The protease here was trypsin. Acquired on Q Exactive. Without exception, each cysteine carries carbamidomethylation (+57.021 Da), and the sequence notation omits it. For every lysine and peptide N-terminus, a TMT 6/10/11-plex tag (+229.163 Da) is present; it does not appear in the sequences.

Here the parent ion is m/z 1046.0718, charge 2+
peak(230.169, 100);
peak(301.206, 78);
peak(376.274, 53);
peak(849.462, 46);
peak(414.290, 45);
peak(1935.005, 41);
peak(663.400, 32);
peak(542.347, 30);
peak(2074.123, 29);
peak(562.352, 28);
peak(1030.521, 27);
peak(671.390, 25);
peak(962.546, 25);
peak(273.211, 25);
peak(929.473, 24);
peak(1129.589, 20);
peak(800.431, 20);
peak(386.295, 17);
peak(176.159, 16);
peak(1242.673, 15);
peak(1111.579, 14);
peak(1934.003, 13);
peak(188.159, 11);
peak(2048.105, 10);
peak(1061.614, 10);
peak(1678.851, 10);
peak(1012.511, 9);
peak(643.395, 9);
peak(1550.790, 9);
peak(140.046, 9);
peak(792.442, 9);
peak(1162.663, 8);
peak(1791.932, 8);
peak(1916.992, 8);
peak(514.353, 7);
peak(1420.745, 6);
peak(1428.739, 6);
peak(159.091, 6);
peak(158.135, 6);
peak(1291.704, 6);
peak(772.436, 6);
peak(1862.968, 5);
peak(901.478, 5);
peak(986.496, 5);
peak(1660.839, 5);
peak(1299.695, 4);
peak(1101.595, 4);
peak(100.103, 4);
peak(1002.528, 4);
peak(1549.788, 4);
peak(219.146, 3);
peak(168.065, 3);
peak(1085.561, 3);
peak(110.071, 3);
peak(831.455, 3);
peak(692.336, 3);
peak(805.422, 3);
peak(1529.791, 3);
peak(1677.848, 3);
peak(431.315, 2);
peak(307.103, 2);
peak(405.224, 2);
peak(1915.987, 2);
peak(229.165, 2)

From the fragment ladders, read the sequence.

Precursor neutral mass is 2090.129 Da (m/z 1046.0718, charge state 2+).

We read the y series from the C-terminus, starting from water plus a proton (19.018):
y1 376.274: +357.256 = K(+229.16)
y2 562.352: +186.078 = W
y3 663.400: +101.048 = T
y4 792.442: +129.042 = E
y5 849.462: +57.020 = G
y6 962.546: +113.084 = L/I
y7 1061.614: +99.068 = V
y8 1162.663: +101.049 = T
y9 1291.704: +129.041 = E
y10 1420.745: +129.041 = E
y11 1549.788: +129.043 = E
y12 1677.848: +128.060 = Q
End of the y ladder to MH+: 413.29 = a gap consistent with A + L/I, after taking off the terminal +229.16

Beginning at a proton (1.007), read the b ions from the N-terminus:
b1 301.206: +300.199 = A with the terminal +229.16
b2 414.290: +113.084 = L/I
b3 542.347: +128.057 = Q
b4 671.390: +129.043 = E
b5 800.431: +129.041 = E
b6 929.473: +129.042 = E
b7 1030.521: +101.048 = T
b8 1129.589: +99.068 = V
b9 1242.673: +113.084 = L/I
b10 1299.695: +57.022 = G
b11 1428.739: +129.044 = E
b12 1529.791: +101.052 = T
Spacing between the final b ion and MH+ minus water: 543.33 = a gap consistent with K(+229.16) + W

The match is AIQEEETVIGETWK (calculated mass 2090.130 Da). The ladders do not distinguish L from I.

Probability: 0.99
Assignments:
| m/z | ion |
|---|---|
| 376.274 | y1 |
| 562.352 | y2 |
| 663.400 | y3 |
| 792.442 | y4 |
| 849.462 | y5 |
| 962.546 | y6 |
| 1061.614 | y7 |
| 1162.663 | y8 |
| 1291.704 | y9 |
| 1420.745 | y10 |
| 1549.788 | y11 |
| 1677.848 | y12 |
| 301.206 | b1 |
| 414.290 | b2 |
| 542.347 | b3 |
| 671.390 | b4 |
| 800.431 | b5 |
| 929.473 | b6 |
| 1030.521 | b7 |
| 1129.589 | b8 |
| 1242.673 | b9 |
| 1299.695 | b10 |
| 1428.739 | b11 |
| 1529.791 | b12 |
| 831.455 | y5-H2O |
| 1012.511 | b7-H2O |
| 1111.579 | b8-H2O |
| 273.211 | a1 |
| 386.295 | a2 |
| 514.353 | a3 |
| 643.395 | a4 |
| 772.436 | a5 |
| 901.478 | a6 |
| 1002.528 | a7 |
| 1101.595 | a8 |
| 159.091 | W immonium |
| 230.169 | tag ion |